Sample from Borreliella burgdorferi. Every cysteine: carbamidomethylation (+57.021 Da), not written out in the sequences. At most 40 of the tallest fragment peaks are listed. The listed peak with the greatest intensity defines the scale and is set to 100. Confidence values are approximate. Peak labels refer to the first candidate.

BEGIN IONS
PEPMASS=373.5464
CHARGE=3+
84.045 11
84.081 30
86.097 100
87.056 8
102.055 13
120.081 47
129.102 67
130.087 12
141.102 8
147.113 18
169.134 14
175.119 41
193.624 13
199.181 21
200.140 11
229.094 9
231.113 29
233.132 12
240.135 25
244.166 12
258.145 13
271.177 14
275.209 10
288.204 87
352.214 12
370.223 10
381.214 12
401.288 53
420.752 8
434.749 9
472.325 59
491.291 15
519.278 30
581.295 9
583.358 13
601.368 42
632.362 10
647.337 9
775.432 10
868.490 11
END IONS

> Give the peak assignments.
84.045 imm. E-18, 84.081 imm. K-17, 86.097 imm. L/I, 102.055 imm. E, 175.119 y1, 233.132 a2, 240.135 internal-EK-18, 258.145 internal-EK, 271.177 y2-17, 288.204 y2, 352.214 p-64^3+, 401.288 y3, 420.752 y7-18^2+, 472.325 y4, 583.358 y5-18, 601.368 y5

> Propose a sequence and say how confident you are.
M(ox)IEKEAIIR
Conf.: very high

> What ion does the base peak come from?
m/z 86.097, ion imm. L/I, the immonium ion of leucine or isoleucine.

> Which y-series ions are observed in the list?
y1, y2, y3, y4 and y5.

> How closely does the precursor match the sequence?
The error is +0.7 ppm, given a calculated m/z of 373.5461.

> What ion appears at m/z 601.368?
m/z 601.368 is identified as y5, representing the last 5 residues (EAIIR), charge 1+.